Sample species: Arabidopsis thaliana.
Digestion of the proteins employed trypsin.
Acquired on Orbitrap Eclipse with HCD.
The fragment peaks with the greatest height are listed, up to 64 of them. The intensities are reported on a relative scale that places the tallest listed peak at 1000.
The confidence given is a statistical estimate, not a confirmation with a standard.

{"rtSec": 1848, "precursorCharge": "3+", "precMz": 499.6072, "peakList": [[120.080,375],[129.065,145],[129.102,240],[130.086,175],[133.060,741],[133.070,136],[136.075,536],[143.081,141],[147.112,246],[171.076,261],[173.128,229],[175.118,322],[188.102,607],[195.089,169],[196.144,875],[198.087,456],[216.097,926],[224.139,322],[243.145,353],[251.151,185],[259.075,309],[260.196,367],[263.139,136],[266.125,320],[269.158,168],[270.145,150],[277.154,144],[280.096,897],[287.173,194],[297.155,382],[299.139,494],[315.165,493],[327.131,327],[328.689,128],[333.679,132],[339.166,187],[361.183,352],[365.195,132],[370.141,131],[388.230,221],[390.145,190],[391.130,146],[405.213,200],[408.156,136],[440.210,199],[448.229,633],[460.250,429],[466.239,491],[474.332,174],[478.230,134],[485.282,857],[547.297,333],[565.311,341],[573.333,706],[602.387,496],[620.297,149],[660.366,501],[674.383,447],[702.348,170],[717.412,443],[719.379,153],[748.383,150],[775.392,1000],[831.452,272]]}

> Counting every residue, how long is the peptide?
15 residues in total.

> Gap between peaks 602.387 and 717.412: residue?
The distance between the peaks is 115.025, which fits the residue mass of aspartate (D), 115.027.

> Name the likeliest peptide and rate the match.
GHAVTVTNDGATILK
Match confidence: firm
Could also be: none close

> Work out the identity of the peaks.
  129.102 y1-H2O
  130.086 y1-NH3
  147.112 y1
  195.089 b2
  260.196 y2
  266.125 b3
  297.155 int(VTN-H2O)
  315.165 int(VTN)
  333.679 b7^2+
  365.195 b4
  448.229 b5-H2O
  466.239 b5
  474.332 y4
  547.297 b6-H2O
  565.311 b6
  602.387 y6
  717.412 y7
  831.452 y8